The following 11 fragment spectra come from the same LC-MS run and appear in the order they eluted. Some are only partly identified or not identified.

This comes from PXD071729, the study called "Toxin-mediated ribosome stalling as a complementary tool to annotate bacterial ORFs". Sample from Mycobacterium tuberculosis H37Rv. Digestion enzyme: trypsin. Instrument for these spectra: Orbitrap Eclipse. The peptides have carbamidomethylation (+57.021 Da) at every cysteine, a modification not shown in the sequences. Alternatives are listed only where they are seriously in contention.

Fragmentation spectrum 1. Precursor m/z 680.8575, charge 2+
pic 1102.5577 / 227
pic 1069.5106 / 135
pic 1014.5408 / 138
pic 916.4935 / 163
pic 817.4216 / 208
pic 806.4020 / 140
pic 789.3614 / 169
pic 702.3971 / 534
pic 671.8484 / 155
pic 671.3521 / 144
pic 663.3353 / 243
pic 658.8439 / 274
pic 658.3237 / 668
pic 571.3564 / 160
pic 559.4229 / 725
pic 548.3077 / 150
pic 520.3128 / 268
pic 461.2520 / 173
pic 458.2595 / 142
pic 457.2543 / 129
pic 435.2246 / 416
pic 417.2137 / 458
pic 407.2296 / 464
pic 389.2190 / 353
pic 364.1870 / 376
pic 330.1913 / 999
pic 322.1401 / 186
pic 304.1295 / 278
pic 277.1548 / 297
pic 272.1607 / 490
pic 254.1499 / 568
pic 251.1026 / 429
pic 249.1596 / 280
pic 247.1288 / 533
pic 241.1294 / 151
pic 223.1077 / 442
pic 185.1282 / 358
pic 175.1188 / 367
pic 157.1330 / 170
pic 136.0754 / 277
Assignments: 175.1188 -> y1, 241.1294 -> b2-NH3, 571.3564 -> y5, 671.3521 -> prec-H2O(2+), 671.8484 -> prec-NH3(2+), 702.3971 -> y6, 789.3614 -> b7, 817.4216 -> y7, 916.4935 -> y8, 1102.5577 -> y10
Peptide matches:
* TRGEVDMPVTVR picked at isotope +1, 0.99

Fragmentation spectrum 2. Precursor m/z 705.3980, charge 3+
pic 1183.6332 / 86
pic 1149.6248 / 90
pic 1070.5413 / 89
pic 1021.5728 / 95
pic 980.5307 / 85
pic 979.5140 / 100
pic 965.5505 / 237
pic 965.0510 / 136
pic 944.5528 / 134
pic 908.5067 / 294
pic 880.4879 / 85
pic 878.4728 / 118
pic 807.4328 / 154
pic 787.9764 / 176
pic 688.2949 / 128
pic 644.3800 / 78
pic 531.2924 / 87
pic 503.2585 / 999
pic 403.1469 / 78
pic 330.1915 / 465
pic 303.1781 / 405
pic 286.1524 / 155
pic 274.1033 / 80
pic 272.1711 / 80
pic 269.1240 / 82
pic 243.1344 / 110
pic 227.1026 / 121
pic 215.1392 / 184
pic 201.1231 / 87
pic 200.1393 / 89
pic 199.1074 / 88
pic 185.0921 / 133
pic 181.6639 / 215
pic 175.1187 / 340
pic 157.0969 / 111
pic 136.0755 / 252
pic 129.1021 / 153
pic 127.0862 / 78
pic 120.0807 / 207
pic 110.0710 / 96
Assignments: 136.0755 -> immonium Y, 157.0969 -> a2, 175.1187 -> y1, 185.0921 -> b2, 531.2924 -> y4, 644.3800 -> y5, 807.4328 -> y6, 878.4728 -> y7, 908.5067 -> y17(2+), 965.0510 -> y18(2+), 965.5505 -> y18(2+) iso1, 979.5140 -> y8, 1021.5728 -> b11, 1149.6248 -> y10
Peptide matches:
* SPLGASRPVVGLTAYLEQVR picked at isotope +1, 0.99

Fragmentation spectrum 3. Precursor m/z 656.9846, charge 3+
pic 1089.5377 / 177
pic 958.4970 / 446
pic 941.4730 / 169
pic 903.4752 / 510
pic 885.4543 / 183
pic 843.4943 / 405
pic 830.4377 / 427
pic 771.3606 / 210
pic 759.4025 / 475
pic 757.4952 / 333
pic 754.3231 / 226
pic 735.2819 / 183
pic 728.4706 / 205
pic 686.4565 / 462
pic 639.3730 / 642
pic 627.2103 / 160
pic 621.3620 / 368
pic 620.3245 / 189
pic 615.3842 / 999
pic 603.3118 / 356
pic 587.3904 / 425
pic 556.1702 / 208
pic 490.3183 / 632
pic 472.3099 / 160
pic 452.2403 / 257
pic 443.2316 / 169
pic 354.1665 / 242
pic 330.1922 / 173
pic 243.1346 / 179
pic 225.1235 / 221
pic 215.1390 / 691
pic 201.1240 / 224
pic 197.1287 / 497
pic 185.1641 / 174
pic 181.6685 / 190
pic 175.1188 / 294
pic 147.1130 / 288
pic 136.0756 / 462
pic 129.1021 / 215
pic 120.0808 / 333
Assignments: 120.0808 -> immonium F, 129.1021 -> y1-H2O, 147.1130 -> y1, 215.1390 -> a2, 225.1235 -> b2-H2O, 243.1346 -> b2, 354.1665 -> b3-H2O, 615.3842 -> y6, 728.4706 -> y7, 735.2819 -> b6-H2O, 843.4943 -> y8
Peptide matches:
* EIELEDPFEDLGAQLVK and an aluminium ion in place of three protons (+23.958 Da), position not fixed by the fragments, 0.40

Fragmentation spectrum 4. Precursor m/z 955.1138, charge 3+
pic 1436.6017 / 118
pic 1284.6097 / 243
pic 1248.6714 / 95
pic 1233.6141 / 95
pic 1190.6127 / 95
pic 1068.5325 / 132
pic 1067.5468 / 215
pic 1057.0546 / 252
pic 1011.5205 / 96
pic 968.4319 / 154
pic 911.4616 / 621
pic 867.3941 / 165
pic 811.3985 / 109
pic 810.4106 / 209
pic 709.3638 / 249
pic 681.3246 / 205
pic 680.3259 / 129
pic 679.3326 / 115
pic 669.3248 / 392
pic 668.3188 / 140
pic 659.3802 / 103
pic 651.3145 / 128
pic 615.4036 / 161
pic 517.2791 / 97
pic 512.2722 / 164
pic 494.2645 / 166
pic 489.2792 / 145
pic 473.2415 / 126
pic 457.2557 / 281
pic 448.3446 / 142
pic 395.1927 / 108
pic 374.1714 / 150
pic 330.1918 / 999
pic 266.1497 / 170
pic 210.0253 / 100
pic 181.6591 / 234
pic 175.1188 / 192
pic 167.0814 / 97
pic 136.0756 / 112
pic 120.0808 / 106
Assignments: 120.0808 -> immonium F, 136.0756 -> immonium Y, 175.1188 -> y1, 681.3246 -> y5, 867.3941 -> y7, 968.4319 -> y8
Peptide matches:
* YGLPLVAACAAAGTDYADLTGEPMFMR picked at isotope +2, 0.60

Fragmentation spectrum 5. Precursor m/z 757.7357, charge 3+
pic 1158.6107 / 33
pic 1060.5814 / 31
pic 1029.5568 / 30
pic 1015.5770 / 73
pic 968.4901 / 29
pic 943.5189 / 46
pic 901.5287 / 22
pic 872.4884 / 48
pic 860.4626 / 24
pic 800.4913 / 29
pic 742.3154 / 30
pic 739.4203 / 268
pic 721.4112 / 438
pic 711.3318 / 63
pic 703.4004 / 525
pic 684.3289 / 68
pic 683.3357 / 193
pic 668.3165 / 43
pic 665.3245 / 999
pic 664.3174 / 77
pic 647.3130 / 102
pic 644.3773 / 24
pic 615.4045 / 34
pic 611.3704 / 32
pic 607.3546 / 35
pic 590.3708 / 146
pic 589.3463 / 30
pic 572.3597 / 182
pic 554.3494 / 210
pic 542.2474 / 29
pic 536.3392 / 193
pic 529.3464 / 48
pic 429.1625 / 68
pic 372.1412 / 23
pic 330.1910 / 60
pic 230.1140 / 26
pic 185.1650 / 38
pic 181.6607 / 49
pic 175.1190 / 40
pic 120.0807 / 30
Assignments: 175.1190 -> y1, 529.3464 -> y5, 644.3773 -> y6, 872.4884 -> y8, 943.5189 -> y9, 1158.6107 -> y12
Peptide matches:
* ETGEALVGIELGSAADLDGLLAR picked at isotope +1, 0.80

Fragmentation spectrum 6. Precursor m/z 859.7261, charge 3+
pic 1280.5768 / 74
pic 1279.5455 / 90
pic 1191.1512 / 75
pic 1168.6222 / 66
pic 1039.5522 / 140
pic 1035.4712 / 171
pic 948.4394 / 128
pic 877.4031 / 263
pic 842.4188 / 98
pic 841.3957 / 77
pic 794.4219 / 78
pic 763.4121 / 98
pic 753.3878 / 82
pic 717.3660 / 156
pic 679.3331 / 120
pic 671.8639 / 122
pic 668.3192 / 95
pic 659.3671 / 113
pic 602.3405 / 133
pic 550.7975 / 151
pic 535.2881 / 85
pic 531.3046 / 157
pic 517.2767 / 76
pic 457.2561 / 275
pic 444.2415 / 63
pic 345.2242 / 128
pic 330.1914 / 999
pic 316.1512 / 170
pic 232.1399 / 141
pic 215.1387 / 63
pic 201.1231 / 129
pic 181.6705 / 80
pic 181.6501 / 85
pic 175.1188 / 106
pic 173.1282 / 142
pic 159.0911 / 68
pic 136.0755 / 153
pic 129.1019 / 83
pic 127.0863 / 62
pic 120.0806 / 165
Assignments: 120.0806 -> immonium F, 136.0755 -> immonium Y, 159.0911 -> immonium W, 173.1282 -> a2, 175.1188 -> y1, 201.1231 -> b2, 215.1387 -> int. IT, 232.1399 -> y2, 316.1512 -> b3, 345.2242 -> y3, 531.3046 -> y4, 602.3405 -> y5, 717.3660 -> y6, 877.4031 -> y7, 948.4394 -> y8, 1035.4712 -> y9, 1279.5455 -> y11
Peptide matches:
* SLDLFTEITNYDESACDAWIGR picked at isotope +1, 0.99

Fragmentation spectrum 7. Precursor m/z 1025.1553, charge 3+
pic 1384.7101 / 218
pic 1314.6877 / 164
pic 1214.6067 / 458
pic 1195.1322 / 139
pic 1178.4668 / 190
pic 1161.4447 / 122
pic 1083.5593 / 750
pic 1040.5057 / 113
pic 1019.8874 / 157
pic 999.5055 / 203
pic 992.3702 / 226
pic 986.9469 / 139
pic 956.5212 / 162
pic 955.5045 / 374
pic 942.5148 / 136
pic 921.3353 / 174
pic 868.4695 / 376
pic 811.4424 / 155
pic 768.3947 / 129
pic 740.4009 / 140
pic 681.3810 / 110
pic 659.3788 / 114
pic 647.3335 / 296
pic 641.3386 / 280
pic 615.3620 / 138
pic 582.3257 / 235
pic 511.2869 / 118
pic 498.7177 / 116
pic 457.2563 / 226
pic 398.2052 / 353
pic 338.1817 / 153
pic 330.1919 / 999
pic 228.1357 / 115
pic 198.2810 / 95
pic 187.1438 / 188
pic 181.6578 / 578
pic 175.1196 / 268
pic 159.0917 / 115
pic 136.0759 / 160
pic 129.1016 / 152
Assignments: 136.0759 -> immonium Y, 159.0917 -> immonium W, 175.1196 -> y1, 228.1357 -> int. NL, 338.1817 -> y2, 398.2052 -> int. PTAQ, 511.2869 -> int. PTAQI, 582.3257 -> int. PTAQIA, 641.3386 -> y5, 740.4009 -> y6, 811.4424 -> y7, 868.4695 -> y8, 921.3353 -> b8, 955.5045 -> y9, 992.3702 -> b9, 1083.5593 -> y11, 1161.4447 -> b10-NH3, 1178.4668 -> b10, 1214.6067 -> y12, 1384.7101 -> y14
Peptide matches:
* DM[Oxidation]GCDVNLAWPTAQIAVMGASGAVGFVYR picked at isotope +1, 0.90

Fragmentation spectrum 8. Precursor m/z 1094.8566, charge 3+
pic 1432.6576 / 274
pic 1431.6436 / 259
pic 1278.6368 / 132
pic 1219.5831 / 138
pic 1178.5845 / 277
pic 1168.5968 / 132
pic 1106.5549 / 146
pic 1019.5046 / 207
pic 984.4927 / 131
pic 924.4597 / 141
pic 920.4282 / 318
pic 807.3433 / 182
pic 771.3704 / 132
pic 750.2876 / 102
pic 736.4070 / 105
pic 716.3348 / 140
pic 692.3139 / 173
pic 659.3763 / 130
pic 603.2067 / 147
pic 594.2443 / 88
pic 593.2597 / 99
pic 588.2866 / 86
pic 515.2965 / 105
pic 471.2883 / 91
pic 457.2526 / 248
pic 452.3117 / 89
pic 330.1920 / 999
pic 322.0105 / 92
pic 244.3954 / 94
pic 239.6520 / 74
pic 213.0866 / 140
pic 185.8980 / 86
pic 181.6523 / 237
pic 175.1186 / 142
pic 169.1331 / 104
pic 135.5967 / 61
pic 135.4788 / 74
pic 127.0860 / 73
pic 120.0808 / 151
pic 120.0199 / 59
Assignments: 120.0808 -> immonium F, 175.1186 -> y1, 692.3139 -> y7, 716.3348 -> y14(2+), 771.3704 -> b8-H2O, 807.3433 -> y8, 920.4282 -> y9, 1019.5046 -> y10, 1219.5831 -> y12, 1431.6436 -> y14, 1432.6576 -> y14 iso1
Peptide matches:
* EVGAEFVGYLVDLCGLQPDEAVLDVGCGSGR picked at isotope +1, 0.60

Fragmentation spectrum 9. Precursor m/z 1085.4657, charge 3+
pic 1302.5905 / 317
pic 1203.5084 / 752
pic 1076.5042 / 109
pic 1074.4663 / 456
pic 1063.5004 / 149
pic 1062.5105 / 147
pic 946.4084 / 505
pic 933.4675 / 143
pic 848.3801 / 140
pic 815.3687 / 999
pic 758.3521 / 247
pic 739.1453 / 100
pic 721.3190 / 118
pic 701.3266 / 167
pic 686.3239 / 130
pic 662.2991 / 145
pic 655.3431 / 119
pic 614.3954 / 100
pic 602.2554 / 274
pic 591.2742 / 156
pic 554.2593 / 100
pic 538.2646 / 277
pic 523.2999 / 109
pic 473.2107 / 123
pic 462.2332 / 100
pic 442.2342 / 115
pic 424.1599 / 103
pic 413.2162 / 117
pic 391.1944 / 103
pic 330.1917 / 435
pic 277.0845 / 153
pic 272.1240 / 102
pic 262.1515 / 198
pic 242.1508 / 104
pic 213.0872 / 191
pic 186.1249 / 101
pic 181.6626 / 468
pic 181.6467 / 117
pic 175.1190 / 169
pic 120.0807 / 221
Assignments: 120.0807 -> immonium F, 175.1190 -> y1, 213.0872 -> int. PD, 262.1515 -> y2, 272.1240 -> int. DGV, 277.0845 -> int. M[Oxidation]E, 391.1944 -> y3, 473.2107 -> b5, 538.2646 -> y4, 554.2593 -> b6-H2O, 602.2554 -> y10(2+), 701.3266 -> y5, 758.3521 -> y6, 815.3687 -> b8, 946.4084 -> b9, 1074.4663 -> b11, 1203.5084 -> b12, 1302.5905 -> y11
Peptide matches:
* SVNDGVDQMGAEPDIM[Oxidation]EFVEQMGGYFESR picked at isotope +1, 0.50
* SVNDGVDQM[Oxidation]GAEPDIMEFVEQMGGYFESR picked at isotope +1, 0.40

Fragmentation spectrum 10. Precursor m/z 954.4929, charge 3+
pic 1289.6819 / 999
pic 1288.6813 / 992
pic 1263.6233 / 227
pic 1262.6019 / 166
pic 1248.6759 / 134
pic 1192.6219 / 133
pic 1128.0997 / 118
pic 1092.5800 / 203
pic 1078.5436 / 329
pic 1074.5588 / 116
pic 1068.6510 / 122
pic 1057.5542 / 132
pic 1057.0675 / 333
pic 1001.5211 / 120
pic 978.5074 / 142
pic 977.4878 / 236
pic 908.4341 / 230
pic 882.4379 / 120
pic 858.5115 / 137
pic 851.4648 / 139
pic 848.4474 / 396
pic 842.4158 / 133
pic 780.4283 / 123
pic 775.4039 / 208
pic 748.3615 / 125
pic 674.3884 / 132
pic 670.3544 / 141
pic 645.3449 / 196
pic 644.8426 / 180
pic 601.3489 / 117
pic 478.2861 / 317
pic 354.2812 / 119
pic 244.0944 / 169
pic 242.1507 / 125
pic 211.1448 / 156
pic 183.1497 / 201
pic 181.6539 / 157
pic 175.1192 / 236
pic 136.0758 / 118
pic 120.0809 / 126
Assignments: 136.0758 -> immonium Y, 175.1192 -> y1, 242.1507 -> int. GAI, 244.0944 -> int. GAD, 601.3489 -> y5, 644.8426 -> y11(2+), 645.3449 -> y11(2+) iso1, 748.3615 -> b7, 848.4474 -> y7, 977.4878 -> y8, 1078.5436 -> y9, 1262.6019 -> b13, 1288.6813 -> y11, 1289.6819 -> y11 iso1
Peptide matches:
* EGAIDYVASLGADVVLPLTEGW[Trp->Kynurenin]AQQVR, 0.40

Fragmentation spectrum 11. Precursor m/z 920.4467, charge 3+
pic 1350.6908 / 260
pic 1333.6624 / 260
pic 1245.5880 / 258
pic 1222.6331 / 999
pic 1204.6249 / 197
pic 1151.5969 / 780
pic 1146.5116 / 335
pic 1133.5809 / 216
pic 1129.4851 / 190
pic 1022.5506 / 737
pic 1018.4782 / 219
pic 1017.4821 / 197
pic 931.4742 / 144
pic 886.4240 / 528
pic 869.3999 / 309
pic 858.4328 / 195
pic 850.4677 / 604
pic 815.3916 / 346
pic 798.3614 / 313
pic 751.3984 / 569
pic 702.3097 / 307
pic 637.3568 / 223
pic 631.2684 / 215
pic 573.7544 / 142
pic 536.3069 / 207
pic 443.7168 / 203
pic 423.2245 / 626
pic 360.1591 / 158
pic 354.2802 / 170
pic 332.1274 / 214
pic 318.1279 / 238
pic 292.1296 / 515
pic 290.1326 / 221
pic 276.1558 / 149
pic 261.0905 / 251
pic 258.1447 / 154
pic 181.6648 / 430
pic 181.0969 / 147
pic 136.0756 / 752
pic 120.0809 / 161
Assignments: 120.0809 -> immonium F, 136.0756 -> immonium Y, 258.1447 -> y2-H2O, 261.0905 -> int. ME, 276.1558 -> y2, 290.1326 -> a2, 292.1296 -> int. YQ, 318.1279 -> b2, 332.1274 -> int. AME, 360.1591 -> int. MEV, 423.2245 -> y3, 536.3069 -> y4, 631.2684 -> b5, 637.3568 -> y5, 702.3097 -> b6, 751.3984 -> y6, 798.3614 -> b7-NH3, 815.3916 -> b7, 850.4677 -> y7, 858.4328 -> a8, 869.3999 -> b8-NH3, 886.4240 -> b8, 1022.5506 -> y9, 1129.4851 -> b10-NH3, 1133.5809 -> y10-H2O, 1146.5116 -> b10, 1151.5969 -> y10, 1204.6249 -> y11-H2O, 1222.6331 -> y11, 1245.5880 -> b11, 1333.6624 -> y12-NH3, 1350.6908 -> y12
Peptide matches:
* MWNQAALAMEVYQAETAVNTLFEK picked at isotope +1, 0.99